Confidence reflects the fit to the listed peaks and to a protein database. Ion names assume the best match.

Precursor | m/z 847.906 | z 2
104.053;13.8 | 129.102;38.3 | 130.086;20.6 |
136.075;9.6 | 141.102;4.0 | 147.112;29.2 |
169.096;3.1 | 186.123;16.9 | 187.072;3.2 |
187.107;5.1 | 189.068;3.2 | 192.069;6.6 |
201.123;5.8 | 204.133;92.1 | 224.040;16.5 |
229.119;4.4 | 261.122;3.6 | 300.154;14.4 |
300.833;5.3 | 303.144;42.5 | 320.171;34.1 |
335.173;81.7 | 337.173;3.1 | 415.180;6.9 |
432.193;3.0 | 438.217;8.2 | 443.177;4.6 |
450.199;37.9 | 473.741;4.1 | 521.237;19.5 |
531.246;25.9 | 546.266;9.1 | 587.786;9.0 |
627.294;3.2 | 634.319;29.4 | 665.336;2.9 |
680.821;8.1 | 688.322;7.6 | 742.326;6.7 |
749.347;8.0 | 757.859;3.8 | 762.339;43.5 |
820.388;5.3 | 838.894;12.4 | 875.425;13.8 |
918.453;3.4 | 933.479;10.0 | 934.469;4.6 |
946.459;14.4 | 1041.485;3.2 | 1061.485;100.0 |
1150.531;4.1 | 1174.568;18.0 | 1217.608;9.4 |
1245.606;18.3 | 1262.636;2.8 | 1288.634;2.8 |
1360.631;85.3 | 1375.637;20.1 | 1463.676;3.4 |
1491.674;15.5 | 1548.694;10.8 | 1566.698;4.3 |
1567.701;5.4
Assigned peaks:
147.112: y1
204.133: y2
335.173: y3
450.199: y4
521.237: y5
634.319: y6
749.347: y7
820.388: y8
1375.637: y13
688.322: y13++
320.171: b2
546.266: b4
762.339: b6
875.425: b7
438.217: b7++
946.459: b8
1061.485: b9
531.246: b9++
1174.568: b10
587.786: b10++
1245.606: b11
1360.631: b12
680.821: b12++
1491.674: b13
1548.694: b14
129.102: y1-H2O
130.086: y1-NH3
186.123: y2-H2O
187.107: y2-NH3
432.193: y4-H2O
757.859: y14-NH3++
303.144: b2-NH3
1217.608: a11
1463.676: a13
838.894: prec-H2O++
187.072: int(AD)
189.068: int(MG)
201.123: int(DL-CO)
229.119: int(DL)
300.154: int(DLA)
415.180: int(DLAD)
443.177: int(PETD)
627.294: int(PETDLA)
104.053: immonium M
136.075: immonium Y
Interpretation: YRPETDLADLADMGK (99%)
Modifications: none
Formula: C72H115N19O26S
Bond coverage: 11 of 14
Neutral mass: 1693.797 Da

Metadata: Peptides were generated by digestion with trypsin. Source instrument: Q Exactive HF.